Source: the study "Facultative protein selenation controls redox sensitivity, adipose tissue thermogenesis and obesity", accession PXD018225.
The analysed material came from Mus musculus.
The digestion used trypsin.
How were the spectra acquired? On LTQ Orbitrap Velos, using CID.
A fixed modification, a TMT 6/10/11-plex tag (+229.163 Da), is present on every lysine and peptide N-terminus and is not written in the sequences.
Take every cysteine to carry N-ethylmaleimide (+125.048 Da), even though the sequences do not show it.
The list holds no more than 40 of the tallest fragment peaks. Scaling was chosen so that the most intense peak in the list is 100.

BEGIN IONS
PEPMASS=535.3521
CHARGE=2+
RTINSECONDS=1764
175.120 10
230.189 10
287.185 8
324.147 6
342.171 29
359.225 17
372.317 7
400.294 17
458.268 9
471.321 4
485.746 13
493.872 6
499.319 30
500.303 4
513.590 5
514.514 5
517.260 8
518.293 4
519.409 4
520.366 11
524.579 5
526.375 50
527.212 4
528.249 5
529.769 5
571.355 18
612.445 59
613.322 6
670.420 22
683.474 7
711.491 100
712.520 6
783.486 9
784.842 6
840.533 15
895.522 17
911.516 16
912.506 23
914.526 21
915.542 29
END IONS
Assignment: GLVLVPSR
Match probability: 0.99
PTMs: only the fixed ones | Calculated monoisotopic mass: 1068.6858 Da | Explained intensity: 42% | Cleavages seen: 6 of 7 | Measured neutral mass: 1068.690 Da | Order taken from the database: P6-S7
Assigned peaks: [(175.12, "y(1)"), (287.19, "b(1)"), (342.17, "y(3)-NH3"), (458.27, "y(4)"), (571.36, "y(5)"), (612.45, "b(4)"), (670.42, "y(6)"), (711.49, "b(5)"), (783.49, "y(7)")]